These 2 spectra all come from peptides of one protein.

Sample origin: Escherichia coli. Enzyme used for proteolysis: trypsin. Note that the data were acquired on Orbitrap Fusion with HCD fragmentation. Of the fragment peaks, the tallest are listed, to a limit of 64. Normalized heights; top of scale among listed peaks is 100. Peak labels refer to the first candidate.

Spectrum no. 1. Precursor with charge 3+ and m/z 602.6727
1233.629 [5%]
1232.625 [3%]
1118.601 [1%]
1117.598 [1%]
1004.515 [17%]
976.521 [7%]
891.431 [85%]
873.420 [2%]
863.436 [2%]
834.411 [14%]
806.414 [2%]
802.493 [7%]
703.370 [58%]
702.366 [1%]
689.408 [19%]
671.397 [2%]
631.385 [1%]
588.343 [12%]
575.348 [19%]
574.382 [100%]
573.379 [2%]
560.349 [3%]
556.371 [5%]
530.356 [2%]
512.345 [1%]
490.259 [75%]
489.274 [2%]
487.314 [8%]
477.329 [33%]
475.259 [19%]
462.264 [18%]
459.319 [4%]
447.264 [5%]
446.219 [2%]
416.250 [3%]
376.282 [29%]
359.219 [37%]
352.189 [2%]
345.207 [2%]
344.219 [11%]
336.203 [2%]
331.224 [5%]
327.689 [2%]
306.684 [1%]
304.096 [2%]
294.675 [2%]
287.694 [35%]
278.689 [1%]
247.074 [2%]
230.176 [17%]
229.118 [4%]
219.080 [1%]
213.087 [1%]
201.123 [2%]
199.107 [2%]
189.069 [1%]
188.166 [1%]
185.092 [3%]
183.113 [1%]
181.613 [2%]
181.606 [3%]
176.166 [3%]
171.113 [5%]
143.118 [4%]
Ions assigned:
143.12  internal GI-CO
171.11  internal GI
185.09  internal DP-CO
189.07  internal MG
199.11  internal PT
201.12  internal ID-CO
213.09  internal DP
219.08  internal DM-CO
229.12  internal ID
247.07  internal DM
278.69  y3-H2O++
287.69  y3++
304.10  internal DMG
336.20  y4-H2O++
344.22  b1+
345.21  y4++
376.28  y1+
447.26  a2+
459.32  y2-H2O+
475.26  b2+
477.33  y2+
556.37  y3-H2O+
560.35  a3+
574.38  y3+
588.34  b3+
671.40  y4-H2O+
689.41  y4+
703.37  b4+
802.49  y5+
806.41  a5+
834.41  b5+
863.44  a6+
873.42  b6-H2O+
891.43  b6+
976.52  a7+
1004.52  b7+
1117.60  b8+
1118.60  b8+ isotope
1232.63  b9+
1233.63  b9+ isotope
Proposed sequence: [+229.1629]-NMIDMGILDPTK[+229.1629]
Probability: 99%

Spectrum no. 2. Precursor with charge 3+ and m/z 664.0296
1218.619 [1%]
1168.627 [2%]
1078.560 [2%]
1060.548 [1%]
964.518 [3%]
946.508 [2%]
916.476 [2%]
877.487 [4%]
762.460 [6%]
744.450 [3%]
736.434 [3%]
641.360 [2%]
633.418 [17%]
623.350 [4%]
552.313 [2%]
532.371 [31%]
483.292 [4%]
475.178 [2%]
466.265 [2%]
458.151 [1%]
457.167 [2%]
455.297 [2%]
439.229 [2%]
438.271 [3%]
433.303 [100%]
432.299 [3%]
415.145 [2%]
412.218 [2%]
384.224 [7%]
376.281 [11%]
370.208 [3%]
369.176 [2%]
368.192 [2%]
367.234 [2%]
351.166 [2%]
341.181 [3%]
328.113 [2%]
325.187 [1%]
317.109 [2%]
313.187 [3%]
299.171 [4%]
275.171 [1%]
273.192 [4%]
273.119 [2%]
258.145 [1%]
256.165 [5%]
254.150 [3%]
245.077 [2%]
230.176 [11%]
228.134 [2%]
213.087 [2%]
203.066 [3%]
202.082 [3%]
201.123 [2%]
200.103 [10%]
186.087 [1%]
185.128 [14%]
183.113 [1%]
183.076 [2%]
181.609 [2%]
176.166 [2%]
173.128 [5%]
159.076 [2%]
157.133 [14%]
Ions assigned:
157.13  a2+
159.08  internal GT
173.13  internal IS-CO
183.11  internal IS-H2O
185.13  b2+
186.09  internal AN
200.10  internal AQ
201.12  internal IS
202.08  internal NS
203.07  internal SD
228.13  internal QV
245.08  internal DE
256.17  b3+
258.15  internal VGT
273.12  internal SAN
299.17  internal AQV
313.19  internal IAQ
317.11  internal NSD
376.28  y1+
384.22  b4+
433.30  y2+
455.30  a5+
466.27  b5-NH3+
483.29  b5+
532.37  y3+
623.35  b7-H2O+
633.42  y4+
641.36  b7+
736.43  b8-H2O+
744.45  y5-H2O+
762.46  y5+
877.49  y6+
946.51  y7-H2O+
964.52  y7+
1060.55  y8-H2O+
1078.56  y8+
1218.62  y10-H2O+
Proposed sequence: AIAQVGTISANSDETVGK[+229.1629]
Probability: 99%

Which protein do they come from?
Chaperonin GroEL (groEL, P0A6F7).

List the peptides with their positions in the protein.
AIAQVGTISANSDETVGK (143-160), NMIDMGILDPTK (487-498).

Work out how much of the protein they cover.
5% coverage, from 30 of 548 residues.